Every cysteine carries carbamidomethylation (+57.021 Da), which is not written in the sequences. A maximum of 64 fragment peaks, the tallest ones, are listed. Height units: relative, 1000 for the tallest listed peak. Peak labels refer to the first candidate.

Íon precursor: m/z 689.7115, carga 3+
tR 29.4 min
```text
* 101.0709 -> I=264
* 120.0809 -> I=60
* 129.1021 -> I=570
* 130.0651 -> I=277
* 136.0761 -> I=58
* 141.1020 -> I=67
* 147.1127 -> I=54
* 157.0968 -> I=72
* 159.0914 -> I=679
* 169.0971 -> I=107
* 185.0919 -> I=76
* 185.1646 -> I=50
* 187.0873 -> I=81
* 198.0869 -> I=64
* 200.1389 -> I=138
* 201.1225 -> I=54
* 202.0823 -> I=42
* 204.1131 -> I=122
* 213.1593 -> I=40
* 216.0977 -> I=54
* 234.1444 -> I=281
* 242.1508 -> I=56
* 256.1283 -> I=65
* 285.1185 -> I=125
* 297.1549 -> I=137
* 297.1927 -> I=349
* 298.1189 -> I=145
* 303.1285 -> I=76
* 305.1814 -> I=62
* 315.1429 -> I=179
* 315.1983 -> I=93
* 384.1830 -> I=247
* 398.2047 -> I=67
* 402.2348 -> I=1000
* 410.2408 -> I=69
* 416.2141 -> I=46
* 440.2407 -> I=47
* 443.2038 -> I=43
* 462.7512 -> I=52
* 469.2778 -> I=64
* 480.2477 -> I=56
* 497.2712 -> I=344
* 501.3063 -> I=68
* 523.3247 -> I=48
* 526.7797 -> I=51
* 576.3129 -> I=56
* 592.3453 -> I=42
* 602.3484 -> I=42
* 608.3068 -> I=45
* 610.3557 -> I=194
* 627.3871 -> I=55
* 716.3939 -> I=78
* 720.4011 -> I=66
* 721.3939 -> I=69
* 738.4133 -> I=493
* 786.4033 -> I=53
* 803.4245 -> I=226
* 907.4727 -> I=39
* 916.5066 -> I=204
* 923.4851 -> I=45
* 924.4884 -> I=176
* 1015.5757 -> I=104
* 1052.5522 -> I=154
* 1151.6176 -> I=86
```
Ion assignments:
m/z 234.1444: y2 +KS
m/z 305.1814: y3 +A
m/z 402.2348: y4 +P
m/z 501.3063: y5 +V
m/z 602.3484: y6 +T
m/z 716.3939: y7 +N
m/z 803.4245: y8 +S
m/z 916.5066: y9 +L
m/z 1015.5757: y10 +V
m/z 185.0919: b2 +SP
m/z 256.1283: b3 +A
m/z 384.1830: b4 +Q
m/z 497.2712: b5 +I
m/z 610.3557: b6 +L
m/z 738.4133: b7 +Q
m/z 924.4884: b8 +W
m/z 1052.5522: b9 +Q
m/z 1151.6176: b10 +V
m/z 242.1508: y5-H2O^2+
m/z 786.4033: y8-NH3
m/z 480.2477: b5-NH3
m/z 592.3453: b6-H2O
m/z 720.4011: b7-H2O
m/z 721.3939: b7-NH3
m/z 907.4727: b8-NH3
m/z 157.0968: a2
m/z 469.2778: a5
m/z 141.1020: internal PA-CO
m/z 169.0971: internal PA
m/z 185.1646: internal VL-CO
m/z 198.0869: internal NT-H2O
m/z 200.1389: internal AK
m/z 201.1225: internal LS
m/z 202.0823: internal SN
m/z 213.1593: internal VL
m/z 216.0977: internal NT
m/z 285.1185: internal SNT-H2O
m/z 297.1549: internal PAQ
m/z 297.1927: internal PAK
m/z 303.1285: internal SNT
m/z 315.1429: internal QW
m/z 410.2408: internal PAQI
m/z 416.2141: internal LSNT
m/z 443.2038: internal QWQ
m/z 523.3247: internal PAQIL
m/z 101.0709: imm Q
m/z 159.0914: imm W
Suggested sequence: SPAQILQWQVLSNTVPAKS (prob. 0.99)
Modifications: none; Formula: C93H151N25O28; Matched intensity: 79%; Bond coverage: 16 of 18; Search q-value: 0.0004; Protein match: Kappa-casein (CSN3, P02668); Residues: 90-108; Cleavage: one end was not made by the enzyme

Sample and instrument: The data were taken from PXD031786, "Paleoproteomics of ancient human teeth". This sample is of Homo sapiens origin. Sample conditions: material: ancient tooth. Protein cleavage by trypsin. Source instrument: Orbitrap Exploris 480.